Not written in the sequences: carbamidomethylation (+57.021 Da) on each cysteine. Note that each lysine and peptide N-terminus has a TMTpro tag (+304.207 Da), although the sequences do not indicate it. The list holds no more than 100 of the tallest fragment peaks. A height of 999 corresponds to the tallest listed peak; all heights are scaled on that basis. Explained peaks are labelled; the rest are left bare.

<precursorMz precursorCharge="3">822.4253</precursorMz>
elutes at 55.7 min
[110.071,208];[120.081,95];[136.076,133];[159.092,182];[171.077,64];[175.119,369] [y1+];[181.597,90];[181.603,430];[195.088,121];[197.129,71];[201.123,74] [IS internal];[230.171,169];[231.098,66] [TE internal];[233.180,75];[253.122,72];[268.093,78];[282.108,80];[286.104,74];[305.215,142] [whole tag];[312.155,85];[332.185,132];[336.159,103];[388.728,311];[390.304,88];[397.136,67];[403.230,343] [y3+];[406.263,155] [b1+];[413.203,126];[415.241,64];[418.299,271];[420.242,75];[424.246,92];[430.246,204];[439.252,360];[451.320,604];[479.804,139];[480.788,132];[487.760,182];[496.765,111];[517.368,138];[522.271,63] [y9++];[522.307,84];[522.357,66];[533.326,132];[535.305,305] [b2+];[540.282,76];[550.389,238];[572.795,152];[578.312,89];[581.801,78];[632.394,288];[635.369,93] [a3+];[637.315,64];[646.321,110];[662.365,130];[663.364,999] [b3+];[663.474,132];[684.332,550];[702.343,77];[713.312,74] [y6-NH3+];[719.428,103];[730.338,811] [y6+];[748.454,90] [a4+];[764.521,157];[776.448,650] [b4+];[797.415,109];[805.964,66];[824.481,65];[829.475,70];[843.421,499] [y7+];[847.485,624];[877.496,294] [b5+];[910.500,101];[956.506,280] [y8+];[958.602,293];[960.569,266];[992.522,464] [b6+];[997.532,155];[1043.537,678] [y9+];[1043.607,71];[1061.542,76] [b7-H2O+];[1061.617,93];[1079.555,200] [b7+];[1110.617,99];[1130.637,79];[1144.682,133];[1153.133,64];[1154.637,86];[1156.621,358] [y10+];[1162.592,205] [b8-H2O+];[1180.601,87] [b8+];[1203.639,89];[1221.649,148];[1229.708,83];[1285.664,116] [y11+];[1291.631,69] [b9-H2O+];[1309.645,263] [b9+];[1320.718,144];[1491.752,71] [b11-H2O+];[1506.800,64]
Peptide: TEQLTDSTEISLLPS(fo)DIDR, 0.85
Modifications: formylation on S15
Formula: C98[13C]7H174N24[15N]2O41
Mass error: +1.4 ppm
Intensity explained: 43%
Bonds covered: 15 of 18
Source protein: Glycerol-3-phosphate dehydrogenase, mitochondrial (Gpd2, Q64521)
Residues: 609-627
Protein's organism: Mus musculus
Observed mass: 2464.254 Da
Residues the ladder does not order: P14-D16, I17-D18

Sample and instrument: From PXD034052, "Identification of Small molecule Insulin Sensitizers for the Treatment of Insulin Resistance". The sample was sourced from Mus musculus. Experimental condition: multiplex: pooled TMTpro-16plex channels of mixed experimental conditions. The peptides result from digestion with trypsin. Instrument: Orbitrap Eclipse, HCD.